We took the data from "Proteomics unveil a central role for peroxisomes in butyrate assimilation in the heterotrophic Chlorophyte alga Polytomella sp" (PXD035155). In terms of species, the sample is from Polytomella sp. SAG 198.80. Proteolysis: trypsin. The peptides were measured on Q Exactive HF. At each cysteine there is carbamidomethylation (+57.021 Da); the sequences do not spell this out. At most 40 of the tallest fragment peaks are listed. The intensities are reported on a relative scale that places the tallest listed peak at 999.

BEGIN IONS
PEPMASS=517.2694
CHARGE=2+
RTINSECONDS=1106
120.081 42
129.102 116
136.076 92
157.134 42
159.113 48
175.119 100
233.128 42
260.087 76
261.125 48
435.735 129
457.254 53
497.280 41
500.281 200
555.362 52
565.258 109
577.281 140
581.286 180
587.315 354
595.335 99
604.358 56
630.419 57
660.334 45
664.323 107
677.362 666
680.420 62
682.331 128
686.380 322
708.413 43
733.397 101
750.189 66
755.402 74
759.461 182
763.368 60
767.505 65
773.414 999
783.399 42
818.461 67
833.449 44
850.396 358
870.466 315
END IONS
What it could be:
1) YPSVSPLDR [almost certain, 99%]
PTMs: none; Calculated mass: 1032.5240 Da; Precursor mass error: +0.2 ppm; Matched intensity: 46%; From protein: Glutaredoxin (PPAR00522_LOCUS16076, A0A7S0VBN1)
Interpreted peaks: y7 at 773.414, y5 at 587.315, y6 at 686.380, y8 at 870.466, y4 at 500.281, y8++ at 435.735, y1 at 175.119, immonium Y at 136.076, y7-H2O at 755.402, b2 at 261.125, a2 at 233.128